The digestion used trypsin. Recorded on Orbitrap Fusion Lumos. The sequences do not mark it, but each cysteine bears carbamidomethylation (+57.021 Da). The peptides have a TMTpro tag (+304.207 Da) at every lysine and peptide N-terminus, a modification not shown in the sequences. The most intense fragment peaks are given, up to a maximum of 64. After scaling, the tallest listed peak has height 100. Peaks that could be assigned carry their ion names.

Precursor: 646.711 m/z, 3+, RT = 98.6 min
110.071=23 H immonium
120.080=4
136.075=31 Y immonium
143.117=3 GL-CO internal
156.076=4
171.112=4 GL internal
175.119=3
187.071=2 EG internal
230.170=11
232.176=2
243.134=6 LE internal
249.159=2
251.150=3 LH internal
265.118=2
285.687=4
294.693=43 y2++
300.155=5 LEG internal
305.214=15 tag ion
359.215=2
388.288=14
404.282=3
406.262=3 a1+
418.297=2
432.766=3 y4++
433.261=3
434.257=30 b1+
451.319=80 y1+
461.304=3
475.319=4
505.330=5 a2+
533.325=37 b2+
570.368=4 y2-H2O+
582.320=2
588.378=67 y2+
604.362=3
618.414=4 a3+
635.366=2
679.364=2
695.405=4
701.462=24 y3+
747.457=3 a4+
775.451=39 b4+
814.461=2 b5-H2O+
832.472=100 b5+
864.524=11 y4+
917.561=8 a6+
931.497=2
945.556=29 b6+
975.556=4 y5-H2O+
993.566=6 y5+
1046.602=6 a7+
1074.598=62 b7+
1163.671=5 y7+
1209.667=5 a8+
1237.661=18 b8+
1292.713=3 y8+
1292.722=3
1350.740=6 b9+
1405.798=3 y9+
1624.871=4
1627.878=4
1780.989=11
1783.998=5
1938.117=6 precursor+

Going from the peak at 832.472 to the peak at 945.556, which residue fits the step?
The spacing comes out at 113.084. That corresponds to leucine or isoleucine (L/I), residue mass 113.084.

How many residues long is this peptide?
Peptide length = 11 residues.

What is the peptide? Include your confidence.
EVLEGLEYLHK, very high, 99%

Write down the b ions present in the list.
b1, b2, b4, b5, b6, b7, b8 and b9.

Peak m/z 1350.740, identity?
m/z 1350.740 represents b9+, namely the first 9 residues (EVLEGLEYL), charge 1+.

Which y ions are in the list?
y1, y2, y3, y4, y5, y7, y8 and y9.

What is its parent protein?
Serine/threonine-protein kinase OSR1 (Oxsr1, Q6P9R2), residues 129 to 139; number of other genes with the same peptide: 1.